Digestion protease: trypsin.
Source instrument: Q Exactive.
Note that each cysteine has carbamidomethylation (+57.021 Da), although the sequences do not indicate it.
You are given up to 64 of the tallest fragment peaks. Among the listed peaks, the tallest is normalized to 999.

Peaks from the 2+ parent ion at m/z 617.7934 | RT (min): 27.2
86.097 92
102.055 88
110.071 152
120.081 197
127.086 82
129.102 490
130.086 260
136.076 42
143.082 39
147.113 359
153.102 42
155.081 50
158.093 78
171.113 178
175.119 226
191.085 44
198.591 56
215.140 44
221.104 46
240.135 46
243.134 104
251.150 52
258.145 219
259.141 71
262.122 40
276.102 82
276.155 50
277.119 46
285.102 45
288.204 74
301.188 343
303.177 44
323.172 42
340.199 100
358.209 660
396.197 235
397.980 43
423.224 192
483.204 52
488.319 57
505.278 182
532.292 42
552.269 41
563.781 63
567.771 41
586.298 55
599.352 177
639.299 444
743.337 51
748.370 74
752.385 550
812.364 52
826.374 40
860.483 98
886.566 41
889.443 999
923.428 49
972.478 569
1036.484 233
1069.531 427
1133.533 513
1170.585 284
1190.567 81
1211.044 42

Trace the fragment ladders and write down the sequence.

The precursor at m/z 617.7934, charge 2+, has a neutral mass of 1233.572 Da.

y series from the C-terminal end, starting value H2O + H+ (19.018):
y1 147.113: +128.095 = K
y2 276.155: +129.042 = E
y3 423.224: +147.069 = F
y4 552.269: +129.045 = E
y5 639.299: +87.030 = S
y6 752.385: +113.086 = L/I
y7 889.443: +137.058 = H
y8 1036.484: +147.041 = M(+15.99)
y9 1133.533: +97.049 = P
Last y ion to MH+: 101.05 = T

From a start of one proton (1.007), the b ions read from the N-terminal end:
b ion 483.204: +482.197 = a stretch that the mass alone does not identify
b ion 812.364: +329.160 = a stretch that the mass alone does not identify
Last b ion to MH+ minus water: 404.20 = a stretch that the mass alone does not identify

This spectrum was matched to TPM[Oxidation]HLSEFEK, which has a computed mass of 1233.570 Da. The masses do not tell L from I, so that choice is not read from the ladders.

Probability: 0.99
Ion assignments:
L/I immonium	86.097
E immonium	102.055
H immonium	110.071
F immonium	120.081
y1-H2O+	129.102
y1-NH3+	130.086
y1+	147.113
a2+	171.113
int HL	251.150
y2-H2O+	258.145
y2+	276.155
int EF	277.119
int M[Oxidation]H	285.102
y3+	423.224
b4+	483.204
b5-CH4SO+	532.292
y4+	552.269
y5+	639.299
b7-CH4SO+	748.370
y6+	752.385
b7+	812.364
y7+	889.443
y8-CH4SO+	972.478
y8+	1036.484
y9-CH4SO+	1069.531
y9+	1133.533